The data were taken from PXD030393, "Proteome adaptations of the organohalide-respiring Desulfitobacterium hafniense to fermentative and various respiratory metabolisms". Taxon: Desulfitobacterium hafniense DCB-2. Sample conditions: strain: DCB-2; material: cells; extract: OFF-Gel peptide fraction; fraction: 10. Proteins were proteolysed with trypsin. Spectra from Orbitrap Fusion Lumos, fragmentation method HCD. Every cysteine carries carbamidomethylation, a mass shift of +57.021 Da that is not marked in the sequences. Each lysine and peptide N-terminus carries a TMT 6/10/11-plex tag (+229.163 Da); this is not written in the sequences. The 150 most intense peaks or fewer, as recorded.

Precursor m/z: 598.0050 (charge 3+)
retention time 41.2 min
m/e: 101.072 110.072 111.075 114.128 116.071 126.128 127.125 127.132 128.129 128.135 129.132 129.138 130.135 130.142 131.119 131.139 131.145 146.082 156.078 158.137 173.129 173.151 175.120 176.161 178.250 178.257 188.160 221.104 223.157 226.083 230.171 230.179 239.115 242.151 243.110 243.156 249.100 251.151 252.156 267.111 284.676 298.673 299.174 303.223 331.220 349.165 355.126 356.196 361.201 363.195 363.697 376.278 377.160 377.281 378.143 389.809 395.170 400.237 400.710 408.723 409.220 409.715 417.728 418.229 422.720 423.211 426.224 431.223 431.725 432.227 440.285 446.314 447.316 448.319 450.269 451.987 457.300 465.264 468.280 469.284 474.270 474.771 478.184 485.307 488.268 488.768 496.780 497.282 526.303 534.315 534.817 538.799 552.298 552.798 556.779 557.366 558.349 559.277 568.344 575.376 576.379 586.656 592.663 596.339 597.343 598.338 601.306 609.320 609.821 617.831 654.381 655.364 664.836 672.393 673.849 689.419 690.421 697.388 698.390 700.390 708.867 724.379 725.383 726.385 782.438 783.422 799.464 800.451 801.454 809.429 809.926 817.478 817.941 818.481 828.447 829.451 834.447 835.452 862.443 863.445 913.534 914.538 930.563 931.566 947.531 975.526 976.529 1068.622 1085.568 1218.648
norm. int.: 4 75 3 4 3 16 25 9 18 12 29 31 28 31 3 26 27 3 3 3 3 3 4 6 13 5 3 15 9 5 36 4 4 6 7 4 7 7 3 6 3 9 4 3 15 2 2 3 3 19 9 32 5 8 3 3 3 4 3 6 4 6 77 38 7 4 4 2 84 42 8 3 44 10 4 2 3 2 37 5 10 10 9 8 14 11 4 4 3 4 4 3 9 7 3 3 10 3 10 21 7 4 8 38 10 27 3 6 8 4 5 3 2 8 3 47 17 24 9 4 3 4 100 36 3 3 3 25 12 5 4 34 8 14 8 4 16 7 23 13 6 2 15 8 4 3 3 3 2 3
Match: THQEHLQNQAK
Match confidence: 0.99
Competing matches: none
Chemical formula: C71[13C]8H128N22[15N]2O23 | Monoisotopic mass: 1790.9793 Da | Cleavages seen: 10 of 10 | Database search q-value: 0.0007 | Protein: Endolytic murein transglycosylase (mltG, B8FQB6) | Protein's organism: Desulfitobacterium hafniense
Identified fragments:
imm(Q) 101.072
imm(H) 110.072
imm(H) 13C 111.075
reporter ion 126.128
reporter ion 127.125
reporter ion 127.132
reporter ion 128.129
reporter ion 128.135
reporter ion 129.132
reporter ion 129.138
reporter ion 130.135
reporter ion 130.142
reporter ion 131.139
reporter ion 131.145
int. HL-CO 223.157
whole tag 230.171
int. EH-CO 239.115
int. LQ 242.151
int. QN 243.110
int. EH-H2O 249.100
int. HL 251.151
int. HL 13C 252.156
int. EH 267.111
b3++ 298.673
b3++ 13C 299.174
a1+ 303.223
b1+ 331.220
int. LQN 356.196
b4++ 363.195
b4++ 13C 363.697
y1+ 376.278
int. HQE-H2O 377.160
y1+ 13C 377.281
int. HQE 395.170
b5-H2O++ 422.720
b5-NH3++ 423.211
b5++ 431.725
b5++ 13C 432.227
a2+ 440.285
y2+ 447.316
y2+ 13C 448.319
b2-H2O+ 450.269
b2+ 468.280
b2+ 13C 469.284
b6++ 488.268
b6++ 13C 488.768
y7++ 534.315
y7++ 13C 534.817
b7++ 552.298
b7++ 13C 552.798
y3-H2O+ 557.366
y3-NH3+ 558.349
a3+ 568.344
y3+ 575.376
y3+ 13C 576.379
b3+ 596.339
b3+ 13C 597.343
b8++ 609.320
b8++ 13C 609.821
b9-NH3++ 664.836
y4-NH3+ 672.393
y4+ 689.419
y4+ 13C 690.421
a4+ 697.388
a4+ 13C 698.390
b10++ 708.867
b4+ 725.383
b4+ 13C 726.385
y5-NH3+ 800.451
y5-NH3+ 13C 801.454
y5+ 817.478
y5+ 13C 818.481
a5+ 834.447
a5+ 13C 835.452
b5+ 862.443
b5+ 13C 863.445
y6-NH3+ 913.534
y6-NH3+ 13C 914.538
y6+ 930.563
y6+ 13C 931.566
a6+ 947.531
b6+ 975.526
b6+ 13C 976.529
b7-H2O+ 1085.568